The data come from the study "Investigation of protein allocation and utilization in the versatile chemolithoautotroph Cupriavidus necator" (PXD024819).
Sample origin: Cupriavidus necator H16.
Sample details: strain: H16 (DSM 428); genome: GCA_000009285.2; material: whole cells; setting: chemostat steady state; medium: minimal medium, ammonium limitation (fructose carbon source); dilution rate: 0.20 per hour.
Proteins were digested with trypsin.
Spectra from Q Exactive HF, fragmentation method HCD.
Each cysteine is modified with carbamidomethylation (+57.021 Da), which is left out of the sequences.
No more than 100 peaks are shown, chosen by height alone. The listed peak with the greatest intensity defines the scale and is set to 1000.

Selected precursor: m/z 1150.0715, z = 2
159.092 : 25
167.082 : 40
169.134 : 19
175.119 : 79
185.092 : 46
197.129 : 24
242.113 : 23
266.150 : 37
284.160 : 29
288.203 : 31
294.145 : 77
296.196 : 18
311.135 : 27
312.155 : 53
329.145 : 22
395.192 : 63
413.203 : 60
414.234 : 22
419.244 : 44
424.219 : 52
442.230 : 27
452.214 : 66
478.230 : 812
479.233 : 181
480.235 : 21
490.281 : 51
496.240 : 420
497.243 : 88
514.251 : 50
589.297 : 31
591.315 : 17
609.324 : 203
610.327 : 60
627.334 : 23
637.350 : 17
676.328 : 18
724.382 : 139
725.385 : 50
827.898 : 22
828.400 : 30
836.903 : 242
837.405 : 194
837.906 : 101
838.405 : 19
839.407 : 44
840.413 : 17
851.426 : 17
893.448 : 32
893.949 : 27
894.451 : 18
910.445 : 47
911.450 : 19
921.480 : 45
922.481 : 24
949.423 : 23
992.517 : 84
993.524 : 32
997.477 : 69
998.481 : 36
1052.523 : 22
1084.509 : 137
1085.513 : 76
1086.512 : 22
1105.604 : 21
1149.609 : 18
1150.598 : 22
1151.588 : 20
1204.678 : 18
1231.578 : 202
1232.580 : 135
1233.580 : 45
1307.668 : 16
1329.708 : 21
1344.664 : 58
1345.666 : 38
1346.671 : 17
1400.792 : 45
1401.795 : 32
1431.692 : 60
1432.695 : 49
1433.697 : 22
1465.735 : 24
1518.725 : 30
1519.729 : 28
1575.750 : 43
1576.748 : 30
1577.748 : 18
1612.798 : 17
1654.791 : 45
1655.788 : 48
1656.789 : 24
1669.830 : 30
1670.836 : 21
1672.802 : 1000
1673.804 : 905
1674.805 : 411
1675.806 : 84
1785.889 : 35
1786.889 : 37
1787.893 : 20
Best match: [Gln->pyro-Glu]-QTVTTLPGSSIFSSADSFAMIR
Est. probability: 99%
Modifications: cyclisation to pyroglutamate on the N-terminus; Chemical formula: C101H159N25O34S; Calculated mass: 2298.1202 Da; Explained intensity: 76%; Cleavages seen: 19 of 21; Protein: CoA transferase subunit B (H16_A1332, Q0KBZ9); Species: Cupriavidus necator; Observed mass: 2298.128 Da
Peak annotations: y(1) = 175.12, a(2) = 185.09, int(PGS) = 242.11, a(3) = 284.16, y(2) = 288.20, b(3)-H2O = 294.15, b(3) = 312.16, int(PGSS) = 329.15, b(4)-H2O = 395.19, b(4) = 413.20, y(3) = 419.24, int(PGSSI) = 442.23, y(4) = 490.28, b(5)-H2O = 496.24, b(5)-H2O 13C = 497.24, b(5) = 514.25, int(PGSSIF) = 589.30, b(6)-H2O = 609.32, b(6)-H2O 13C = 610.33, b(6) = 627.33, y(5) = 637.35, b(7) = 724.38, b(7) 13C = 725.39, y(16)-H2O 2+ = 827.90, y(16)-H2O 2+ 13C = 828.40, y(16) 2+ = 836.90, y(16) 2+ 13C = 837.41, y(16) 2+ 13C2 = 837.91, y(16) 2+ 13C3 = 838.41, y(7) = 839.41, y(7) 13C = 840.41, y(17) 2+ = 893.45, y(17) 2+ 13C = 893.95, y(17) 2+ 13C2 = 894.45, y(8) = 910.45, y(8) 13C = 911.45, y(9) = 997.48, y(9) 13C = 998.48, y(10) = 1084.51, y(10) 13C = 1085.51, y(10) 13C2 = 1086.51, y(11) = 1231.58, y(11) 13C = 1232.58, y(11) 13C2 = 1233.58, y(12) = 1344.66, y(12) 13C = 1345.67, y(12) 13C2 = 1346.67, y(13) = 1431.69, y(13) 13C = 1432.70, y(13) 13C2 = 1433.70, y(14) = 1518.73, y(14) 13C = 1519.73, b(16) = 1575.75, b(16) 13C = 1576.75, b(16) 13C2 = 1577.75, y(16)-H2O = 1654.79, y(16)-H2O 13C = 1655.79, y(16)-H2O 13C2 = 1656.79, y(16) = 1672.80, y(16) 13C = 1673.80, y(16) 13C2 = 1674.81, y(16) 13C3 = 1675.81, y(17) = 1785.89, y(17) 13C = 1786.89, y(17) 13C2 = 1787.89